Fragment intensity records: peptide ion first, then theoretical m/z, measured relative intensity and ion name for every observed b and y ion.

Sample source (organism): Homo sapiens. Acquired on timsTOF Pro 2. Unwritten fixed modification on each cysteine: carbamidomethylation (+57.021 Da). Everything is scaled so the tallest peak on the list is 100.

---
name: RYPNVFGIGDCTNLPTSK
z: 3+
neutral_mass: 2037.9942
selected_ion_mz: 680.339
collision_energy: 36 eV
mass_to_charge: [834.426, 630.336, 432.245, 545.329, 920.451, 760.420, 531.267, 266.137, 1092.499, 417.716, 502.769, 852.912, 947.510, 460.729, 747.843, 777.404, 518.242, 690.822, 804.385, 1035.478, 389.206, 417.224, 659.372, 1205.583, 335.193, 1409.673, 603.295, 234.145, 1262.604, 546.753, 330.190, 1004.531, 1119.558, 705.340, 1279.589, 903.436, 320.172]
RelativeIntensity: [100, 49, 46, 43, 43, 39, 39, 33, 31, 29, 29, 27, 27, 26, 26, 26, 25, 23, 22, 21, 21, 21, 20, 20, 20, 19, 18, 18, 17, 17, 16, 15, 13, 12, 11, 8, 2]
assignment: ["b7", "b5", "y4", "y5", "y8", "y7", "b4", "b4++", "y10", "b7++", "b9++", "b15++", "b8", "y8++", "b13++", "b6", "y9++", "b12++", "b14++", "y9", "b6++", "b3", "y6", "y11", "y3", "y13", "y11++", "y2", "y12", "y10++", "y6++", "b9", "b10", "y13++", "b11", "b16++", "b2"]

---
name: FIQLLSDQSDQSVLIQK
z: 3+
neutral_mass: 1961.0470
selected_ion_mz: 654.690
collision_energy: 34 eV
mass_to_charge: [501.340, 815.499, 389.218, 787.425, 600.408, 615.386, 702.419, 502.302, 687.440, 388.255, 1017.557, 930.525]
RelativeIntensity: [100, 83, 52, 50, 40, 40, 38, 36, 36, 34, 20, 14]
assignment: ["y4", "y7", "b3", "y14++", "y5", "b5", "b6", "b4", "y6", "y3", "y9", "y8"]

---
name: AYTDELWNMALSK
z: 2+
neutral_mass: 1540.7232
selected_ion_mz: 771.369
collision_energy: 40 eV
mass_to_charge: [1307.630, 580.225, 849.429, 693.309, 549.307, 663.349, 962.513]
RelativeIntensity: [100, 68, 65, 61, 59, 41, 41]
assignment: ["y11", "b5", "y7", "b6", "y5", "y6", "y8"]